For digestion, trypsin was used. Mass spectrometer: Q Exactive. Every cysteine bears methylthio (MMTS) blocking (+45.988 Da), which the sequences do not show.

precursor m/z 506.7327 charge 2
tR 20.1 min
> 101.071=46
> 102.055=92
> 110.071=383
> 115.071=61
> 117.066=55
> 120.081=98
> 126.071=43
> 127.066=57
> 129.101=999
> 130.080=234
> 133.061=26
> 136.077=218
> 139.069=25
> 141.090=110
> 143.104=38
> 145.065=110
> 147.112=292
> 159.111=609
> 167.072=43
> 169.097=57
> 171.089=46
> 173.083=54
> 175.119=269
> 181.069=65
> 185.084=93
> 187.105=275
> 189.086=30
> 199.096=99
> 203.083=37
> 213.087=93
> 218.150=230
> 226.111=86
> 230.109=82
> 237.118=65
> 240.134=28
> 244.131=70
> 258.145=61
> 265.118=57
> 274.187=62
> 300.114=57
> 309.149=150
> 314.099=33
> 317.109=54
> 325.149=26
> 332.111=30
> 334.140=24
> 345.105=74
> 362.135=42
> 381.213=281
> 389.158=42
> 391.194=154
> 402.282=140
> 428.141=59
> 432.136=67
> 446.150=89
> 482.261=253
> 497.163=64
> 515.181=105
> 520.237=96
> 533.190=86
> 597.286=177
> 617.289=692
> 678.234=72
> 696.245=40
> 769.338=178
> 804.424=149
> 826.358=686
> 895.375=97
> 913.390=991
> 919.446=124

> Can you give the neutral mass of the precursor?
1011.451 Da. Working: subtract the proton mass 1.00728 from the m/z, then multiply by 2.

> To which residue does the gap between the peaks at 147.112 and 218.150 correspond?
Gap of 71.038 observed, consistent with residue mass 71.037 for alanine (A).

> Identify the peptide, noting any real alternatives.
- VSGGDDTYAK (confidence 0.99)

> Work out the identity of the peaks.
y1 = 147.112; y2 = 218.150; y3 = 381.213; y4 = 482.261; y5 = 597.286; y7 = 769.338; y8 = 826.358; y9 = 913.390; b2 = 187.105; b3 = 244.131; y1-H2O = 129.101; y9-H2O = 895.375; b2-H2O = 169.097; a2 = 159.111; internal TY = 265.118; internal DDT-H2O = 314.099; internal SGGD = 317.109; internal DDT = 332.111; internal GGDD = 345.105; Y immonium = 136.077